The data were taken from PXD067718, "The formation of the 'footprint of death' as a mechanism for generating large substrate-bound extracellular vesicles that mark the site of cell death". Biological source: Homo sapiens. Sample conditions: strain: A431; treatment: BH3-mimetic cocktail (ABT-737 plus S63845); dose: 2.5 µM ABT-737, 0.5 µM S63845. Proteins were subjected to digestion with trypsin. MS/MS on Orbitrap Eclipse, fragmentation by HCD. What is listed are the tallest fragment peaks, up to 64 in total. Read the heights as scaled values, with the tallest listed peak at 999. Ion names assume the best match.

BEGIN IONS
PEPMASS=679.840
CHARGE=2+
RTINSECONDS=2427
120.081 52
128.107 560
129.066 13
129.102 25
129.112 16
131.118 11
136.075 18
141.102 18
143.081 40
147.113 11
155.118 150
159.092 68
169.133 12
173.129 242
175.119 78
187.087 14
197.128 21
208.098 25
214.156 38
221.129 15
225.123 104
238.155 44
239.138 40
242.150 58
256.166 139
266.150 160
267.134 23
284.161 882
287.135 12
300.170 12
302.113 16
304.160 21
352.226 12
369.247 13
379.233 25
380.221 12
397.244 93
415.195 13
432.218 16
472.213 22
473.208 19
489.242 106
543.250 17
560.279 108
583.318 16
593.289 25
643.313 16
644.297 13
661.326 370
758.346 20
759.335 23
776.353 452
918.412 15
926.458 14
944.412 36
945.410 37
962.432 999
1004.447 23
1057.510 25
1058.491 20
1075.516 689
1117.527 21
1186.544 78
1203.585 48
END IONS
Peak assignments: 128.107 [a1]; 129.066 [int AG]; 129.112 [immonium R]; 159.092 [immonium W]; 175.119 [y1]; 214.156 [int QI-CO]; 242.150 [int QI]; 256.166 [a2]; 266.150 [b2-H2O]; 267.134 [b2-NH3]; 284.161 [b2]; 287.135 [y2-NH3]; 300.170 [int IW]; 302.113 [int WD]; 304.160 [y2]; 369.247 [a3]; 379.233 [b3-H2O]; 380.221 [b3-NH3]; 397.244 [b3]; 415.195 [y3-NH3]; 432.218 [y3]; 472.213 [y4-NH3]; 473.208 [y8-NH3^2]; 489.242 [y4]; 543.250 [y5-NH3]; 560.279 [y5]; 583.318 [b4]; 593.289 [y10-H2O^2]; 643.313 [y6-H2O]; 644.297 [y6-NH3]; 661.326 [y6]; 758.346 [y7-H2O]; 776.353 [y7]; 945.410 [y8-NH3]; 962.432 [y8]; 1057.510 [y9-H2O]; 1058.491 [y9-NH3]; 1075.516 [y9]; 1186.544 [y10-NH3]; 1203.585 [y10]
Proposed peptide: (ac)-LQIWDTAGQER
P(correct): 0.70
Also possible: (ac)-LQLWDTAGQER (0.10)
These differ only by I and L, which have the same mass.